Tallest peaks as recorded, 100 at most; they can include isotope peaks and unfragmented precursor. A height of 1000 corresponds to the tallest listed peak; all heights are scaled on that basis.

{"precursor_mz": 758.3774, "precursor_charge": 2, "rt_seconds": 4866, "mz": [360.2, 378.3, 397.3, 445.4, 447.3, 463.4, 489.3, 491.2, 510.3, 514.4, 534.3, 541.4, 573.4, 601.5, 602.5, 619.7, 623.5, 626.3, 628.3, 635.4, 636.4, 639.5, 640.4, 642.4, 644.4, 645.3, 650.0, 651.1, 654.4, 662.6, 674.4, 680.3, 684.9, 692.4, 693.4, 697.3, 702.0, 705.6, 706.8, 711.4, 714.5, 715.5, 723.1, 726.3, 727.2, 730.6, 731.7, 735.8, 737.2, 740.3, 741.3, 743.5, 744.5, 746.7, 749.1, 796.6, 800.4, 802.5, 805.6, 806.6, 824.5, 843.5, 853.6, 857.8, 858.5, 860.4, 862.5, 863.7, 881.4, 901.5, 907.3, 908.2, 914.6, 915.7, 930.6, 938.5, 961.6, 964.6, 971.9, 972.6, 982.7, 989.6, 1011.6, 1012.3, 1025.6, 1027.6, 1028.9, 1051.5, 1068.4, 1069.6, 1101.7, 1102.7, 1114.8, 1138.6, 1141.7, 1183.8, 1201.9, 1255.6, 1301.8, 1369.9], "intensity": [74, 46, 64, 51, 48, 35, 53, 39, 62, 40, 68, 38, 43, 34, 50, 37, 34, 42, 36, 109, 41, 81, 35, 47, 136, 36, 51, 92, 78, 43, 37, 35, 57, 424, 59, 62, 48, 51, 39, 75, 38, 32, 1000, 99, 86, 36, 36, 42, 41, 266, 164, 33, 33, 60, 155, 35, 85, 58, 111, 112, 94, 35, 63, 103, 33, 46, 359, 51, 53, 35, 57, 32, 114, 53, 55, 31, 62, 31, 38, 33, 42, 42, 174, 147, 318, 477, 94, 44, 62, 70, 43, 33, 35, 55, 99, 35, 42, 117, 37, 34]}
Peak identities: 397.3 = y3, 510.3 = y4, 639.5 = y5, 802.5 = y6, 930.6 = y7, 1027.6 = y8, 1141.7 = y9, 1255.6 = y10, 489.3 = b4, 714.5 = b6, 860.4 = b7-NH3, 989.6 = b8-NH3, 1101.7 = b9-H2O, 640.4 = y5 isotope
Suggested sequence: LFNNPQYEIYSK
Certainty: confident, 99%
Elemental formula: C71H102N16O21
Theoretical neutral mass: 1514.7405 Da
Precursor mass error: -0.2 ppm
Intensity explained: 15%
Backbone bonds with an ion: 8 of 11
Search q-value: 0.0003
From protein: Choloylglycine hydrolase:Peptidase C45, acyl-coenzyme A:6-aminopenicillanic acid acyl-transferase (NWMN_1862, A0A0H3K9G0)
Taxon: Staphylococcus aureus
Measured neutral mass: 1514.740 Da

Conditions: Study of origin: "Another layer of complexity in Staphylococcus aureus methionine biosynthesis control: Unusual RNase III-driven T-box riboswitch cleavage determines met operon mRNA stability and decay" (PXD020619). The biological source of the sample is Staphylococcus aureus subsp. aureus str. Newman. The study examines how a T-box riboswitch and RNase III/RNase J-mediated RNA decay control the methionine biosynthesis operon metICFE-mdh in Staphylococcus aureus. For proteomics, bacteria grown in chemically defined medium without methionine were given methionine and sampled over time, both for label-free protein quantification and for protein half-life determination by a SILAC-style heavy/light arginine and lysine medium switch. Digestion was done with trypsin. Fragmentation used: CID. Expect fragment mass errors of up to 0.5 m/z.